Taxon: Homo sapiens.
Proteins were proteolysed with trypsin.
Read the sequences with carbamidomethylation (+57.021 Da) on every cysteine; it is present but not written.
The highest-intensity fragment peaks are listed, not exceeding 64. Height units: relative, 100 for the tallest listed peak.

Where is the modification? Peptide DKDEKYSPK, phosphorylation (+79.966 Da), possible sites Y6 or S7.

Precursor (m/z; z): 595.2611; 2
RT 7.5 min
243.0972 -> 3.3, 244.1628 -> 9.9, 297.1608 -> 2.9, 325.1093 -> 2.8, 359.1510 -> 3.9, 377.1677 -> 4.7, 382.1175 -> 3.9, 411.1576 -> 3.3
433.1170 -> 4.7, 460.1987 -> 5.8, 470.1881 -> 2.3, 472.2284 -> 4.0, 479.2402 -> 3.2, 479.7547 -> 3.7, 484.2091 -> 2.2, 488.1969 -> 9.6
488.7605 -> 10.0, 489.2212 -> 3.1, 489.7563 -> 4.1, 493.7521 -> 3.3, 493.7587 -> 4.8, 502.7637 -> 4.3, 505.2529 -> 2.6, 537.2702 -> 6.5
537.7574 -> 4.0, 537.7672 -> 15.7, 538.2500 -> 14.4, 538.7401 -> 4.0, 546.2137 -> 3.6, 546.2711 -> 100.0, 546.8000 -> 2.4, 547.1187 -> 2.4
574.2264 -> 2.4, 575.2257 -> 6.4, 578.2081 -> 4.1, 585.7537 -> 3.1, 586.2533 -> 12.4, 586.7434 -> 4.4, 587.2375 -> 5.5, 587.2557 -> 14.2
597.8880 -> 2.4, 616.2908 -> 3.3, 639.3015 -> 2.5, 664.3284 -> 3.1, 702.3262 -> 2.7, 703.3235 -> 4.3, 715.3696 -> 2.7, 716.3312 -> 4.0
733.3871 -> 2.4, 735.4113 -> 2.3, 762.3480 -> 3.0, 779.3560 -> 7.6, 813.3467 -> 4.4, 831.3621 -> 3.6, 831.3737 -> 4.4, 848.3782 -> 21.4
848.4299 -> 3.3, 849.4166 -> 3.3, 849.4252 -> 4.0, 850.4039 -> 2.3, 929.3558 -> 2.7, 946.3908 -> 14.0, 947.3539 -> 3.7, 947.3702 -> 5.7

S7 fits y3 at 411.1576 and b6 at 779.3560; the alternative, Y6, fails to. The modification is located at S7, i.e. DKDEKYS(+79.97)PK.

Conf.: 0.99
Ions assigned: 244.1628 y2, 411.1576 y3, 574.2264 y4, 702.3262 y5, 831.3621 y6, 946.3908 y7, 359.1510 b3, 488.1969 b4, 616.2908 b5, 779.3560 b6, 733.3871 y6-H3PO4, 813.3467 y6-H2O, 929.3558 y7-NH3, 488.7605 y8-H3PO4++, 470.1881 b4-H2O, 848.3782 b7-H3PO4, 460.1987 a4, 546.2711 precursor-H3PO4++, 586.2533 precursor-H2O++, 586.7434 precursor-NH3++